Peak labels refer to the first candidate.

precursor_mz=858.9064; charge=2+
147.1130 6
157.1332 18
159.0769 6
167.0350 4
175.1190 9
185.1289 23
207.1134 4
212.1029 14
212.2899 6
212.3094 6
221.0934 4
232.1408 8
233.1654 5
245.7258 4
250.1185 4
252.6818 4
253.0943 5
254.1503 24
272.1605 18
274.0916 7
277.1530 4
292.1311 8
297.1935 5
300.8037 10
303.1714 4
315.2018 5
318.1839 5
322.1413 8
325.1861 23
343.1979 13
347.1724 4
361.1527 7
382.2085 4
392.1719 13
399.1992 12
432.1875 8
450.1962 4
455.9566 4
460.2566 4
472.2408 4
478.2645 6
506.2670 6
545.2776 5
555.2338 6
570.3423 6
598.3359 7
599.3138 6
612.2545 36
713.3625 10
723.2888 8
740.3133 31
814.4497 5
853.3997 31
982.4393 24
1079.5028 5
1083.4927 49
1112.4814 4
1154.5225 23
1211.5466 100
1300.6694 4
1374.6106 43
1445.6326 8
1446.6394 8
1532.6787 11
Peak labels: y1 +R = 175.1190; y2 +G = 232.1408; y3 +C[Carbamidomethyl] = 392.1719; y4 +Y = 555.2338; y5 +G = 612.2545; y6 +Q = 740.3133; y7 +L = 853.3997; y8 +E = 982.4393; y9 +T = 1083.4927; y10 +A = 1154.5225; y11 +G = 1211.5466; y12 +Y = 1374.6106; y13 +A = 1445.6326; y14 +S = 1532.6787; b2 +LA = 185.1289; b3 +S = 272.1605; b4 +A = 343.1979; b5 +Y = 506.2670; y6-NH3 = 723.2888; b3-H2O = 254.1503; b4-H2O = 325.1861; b6-H2O = 545.2776; a2 = 157.1332; a4 = 315.2018; a5 = 478.2645; internal AS = 159.0769; internal YG = 221.0934; internal AYG = 292.1311; internal SAY = 322.1413; internal TELQ = 472.2408; y13 iso1 = 1446.6394
Top candidate: LASAYGATELQGYC[Carbamidomethyl]GR, high, 99%
PTMs: carbamidomethylation on C14 | Elemental formula: C73H113N21O25S | Calculated monoisotopic mass: 1715.7937 Da | Mass error: +2.6 ppm | Cleavages seen: 14 of 15 | Order taken from the database: L1-A2

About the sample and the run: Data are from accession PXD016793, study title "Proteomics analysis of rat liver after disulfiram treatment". The analysed material came from Rattus norvegicus. Sample details: strain: Sprague-Dawley; material: liver; treatment: disulfiram; dose: 100 mg/kg body weight; medium: standard diet; time: 12 weeks. Digest: trypsin. The fragmentation method was HCD, and the measurements were made on Q Exactive.